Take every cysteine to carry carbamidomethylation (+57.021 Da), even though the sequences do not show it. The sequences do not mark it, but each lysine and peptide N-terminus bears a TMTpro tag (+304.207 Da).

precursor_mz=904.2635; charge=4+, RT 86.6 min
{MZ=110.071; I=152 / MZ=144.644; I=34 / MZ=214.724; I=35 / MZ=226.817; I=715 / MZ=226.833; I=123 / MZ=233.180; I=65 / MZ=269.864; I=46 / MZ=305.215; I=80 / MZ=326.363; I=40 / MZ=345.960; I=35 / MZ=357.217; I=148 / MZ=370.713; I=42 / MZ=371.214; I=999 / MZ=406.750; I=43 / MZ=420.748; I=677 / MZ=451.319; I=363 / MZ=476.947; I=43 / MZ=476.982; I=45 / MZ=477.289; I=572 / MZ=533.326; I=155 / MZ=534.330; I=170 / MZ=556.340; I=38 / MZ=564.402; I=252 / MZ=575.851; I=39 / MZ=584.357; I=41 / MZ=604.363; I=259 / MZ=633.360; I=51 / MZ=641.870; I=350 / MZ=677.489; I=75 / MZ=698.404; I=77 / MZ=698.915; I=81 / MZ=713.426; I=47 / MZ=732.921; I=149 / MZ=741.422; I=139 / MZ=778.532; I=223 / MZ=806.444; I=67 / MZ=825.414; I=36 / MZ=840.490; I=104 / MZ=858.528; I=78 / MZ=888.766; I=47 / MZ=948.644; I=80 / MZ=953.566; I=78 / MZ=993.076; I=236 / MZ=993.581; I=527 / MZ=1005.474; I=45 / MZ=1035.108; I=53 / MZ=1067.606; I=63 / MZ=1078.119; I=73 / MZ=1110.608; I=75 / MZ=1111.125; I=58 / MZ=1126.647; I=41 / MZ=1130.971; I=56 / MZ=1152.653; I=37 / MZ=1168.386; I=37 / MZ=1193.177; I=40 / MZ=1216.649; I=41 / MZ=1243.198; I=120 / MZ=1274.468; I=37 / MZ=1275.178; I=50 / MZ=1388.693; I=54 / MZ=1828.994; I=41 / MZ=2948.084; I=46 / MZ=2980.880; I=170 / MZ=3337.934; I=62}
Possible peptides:
* LDAHVLITDLSM[+15.9949]PGDKYGDGITLIK | very high, 99%
Modified residues: oxidation on M12
Formula: C144[13C]21H272N32[15N]6O48S
Theoretical neutral mass: 3613.0259 Da
Bond coverage: 15 of 24
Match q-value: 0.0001
Precursor neutral mass: 3613.025 Da
Stretches of unproven order: L1-D2, I7-T8, S11-M12, P13-D15, K16-D19, G20-I21
Peak labels:
  371.214 b4 2+
  420.748 b5 2+
  477.289 b6 2+
  993.581 y13 2+ 13C
  451.319 y1
  641.870 b9 2+
  604.363 b3
  564.402 y2
  993.076 y13 2+
  778.532 y4
  533.326 b2
  110.071 Imm-H
  732.921 b11-H2O 2+
  741.422 b4
  840.490 b5
  948.644 y6
  305.215 intact tag
  858.528 y10 2+
  953.566 b6
  698.404 b10 2+
  677.489 y3
  806.444 b12-H2O 2+
  713.426 a4
  584.357 b8 2+

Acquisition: The protein sample was treated with trypsin for digestion. The measurements were made on Orbitrap Fusion Lumos.